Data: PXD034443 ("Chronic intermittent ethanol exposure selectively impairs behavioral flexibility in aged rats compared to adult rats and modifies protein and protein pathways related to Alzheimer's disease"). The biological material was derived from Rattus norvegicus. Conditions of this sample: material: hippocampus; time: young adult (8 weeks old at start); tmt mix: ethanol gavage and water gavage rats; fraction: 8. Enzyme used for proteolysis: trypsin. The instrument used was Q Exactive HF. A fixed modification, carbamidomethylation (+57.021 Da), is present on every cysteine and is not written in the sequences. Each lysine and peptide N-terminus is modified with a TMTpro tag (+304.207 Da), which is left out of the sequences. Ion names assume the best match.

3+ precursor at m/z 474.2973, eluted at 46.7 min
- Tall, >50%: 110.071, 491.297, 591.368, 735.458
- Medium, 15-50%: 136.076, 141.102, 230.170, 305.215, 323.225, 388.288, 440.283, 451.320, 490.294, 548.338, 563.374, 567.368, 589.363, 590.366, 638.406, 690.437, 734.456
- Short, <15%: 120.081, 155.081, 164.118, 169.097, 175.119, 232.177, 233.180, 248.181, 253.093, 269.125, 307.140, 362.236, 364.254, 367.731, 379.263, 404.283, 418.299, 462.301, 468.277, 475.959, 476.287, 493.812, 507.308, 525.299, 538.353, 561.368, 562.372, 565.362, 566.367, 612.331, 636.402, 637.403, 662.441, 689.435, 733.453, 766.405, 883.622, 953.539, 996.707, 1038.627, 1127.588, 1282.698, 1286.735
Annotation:
y1 +K	451.320
y2 +N	565.362
y3 +A	636.402
y4 +P	733.453
b1 +G	362.236
b2 +Q	490.294
b3 +V	589.363
y2-NH3	548.338
b7-NH3	953.539
a2	462.301
a3	561.368
intact tag	305.215
ID: GQVVPANK
Assignment confidence: near certain
Chemical formula: C51[13C]14H111N13[15N]4O17
Monoisotopic mass: 1419.8695 Da
Precursor mass error: +0.4 ppm
Cleavages seen: 7 of 7
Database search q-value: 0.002
Protein match: Synaptopodin (Synpo, Q9Z327)
Order not fixed by the main ion series: none